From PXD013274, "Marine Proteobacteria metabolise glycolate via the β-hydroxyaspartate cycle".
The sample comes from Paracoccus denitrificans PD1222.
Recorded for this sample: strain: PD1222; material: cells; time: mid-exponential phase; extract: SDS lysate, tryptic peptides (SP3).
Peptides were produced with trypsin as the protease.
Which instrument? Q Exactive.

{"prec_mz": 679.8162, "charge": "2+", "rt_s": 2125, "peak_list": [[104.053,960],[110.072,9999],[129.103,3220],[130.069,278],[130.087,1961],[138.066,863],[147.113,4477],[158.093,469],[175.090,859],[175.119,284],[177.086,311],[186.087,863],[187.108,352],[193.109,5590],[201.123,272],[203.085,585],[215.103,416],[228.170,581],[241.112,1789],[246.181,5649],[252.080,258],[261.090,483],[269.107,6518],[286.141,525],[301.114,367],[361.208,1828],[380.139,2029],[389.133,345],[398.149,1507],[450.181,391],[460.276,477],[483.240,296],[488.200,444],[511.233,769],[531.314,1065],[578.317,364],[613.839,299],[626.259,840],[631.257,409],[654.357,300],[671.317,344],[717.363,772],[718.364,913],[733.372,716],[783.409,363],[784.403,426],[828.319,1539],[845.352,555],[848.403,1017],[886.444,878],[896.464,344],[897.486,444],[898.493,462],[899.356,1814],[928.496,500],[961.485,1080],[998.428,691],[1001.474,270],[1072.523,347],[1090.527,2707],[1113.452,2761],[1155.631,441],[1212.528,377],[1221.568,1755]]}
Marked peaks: 104.053 -> immonium M; 110.072 -> immonium H; 129.103 -> y1-H2O; 130.087 -> y1-NH3; 147.113 -> y1; 187.108 -> VD-CO internal; 215.103 -> VD internal; 228.170 -> y2-H2O; 241.112 -> a2; 246.181 -> y2; 261.090 -> ME internal; 269.107 -> b2; 286.141 -> DAV internal; 361.208 -> y3; 380.139 -> b3-H2O; 389.133 -> DSDA internal; 398.149 -> b3; 450.181 -> b8²⁺; 460.276 -> y4; 483.240 -> a4; 511.233 -> b4; 531.314 -> y5; 626.259 -> b5; 733.372 -> y7; 828.319 -> b7; 848.403 -> y8; 899.356 -> b8; 961.485 -> y9; 998.428 -> b9; 1072.523 -> y10-H2O; 1090.527 -> y10; 1113.452 -> b10; 1212.528 -> b11; 1221.568 -> y11
Proposed peptide: HMEIDSDAVDVK (confidence 0.99)
Modified residues: none | Molecular formula: C56H91N15O22S | Calculated monoisotopic mass: 1357.6184 Da | Mass error: -0.4 ppm | Observed mass: 1357.618 Da | Stretches of unproven order: S6-D7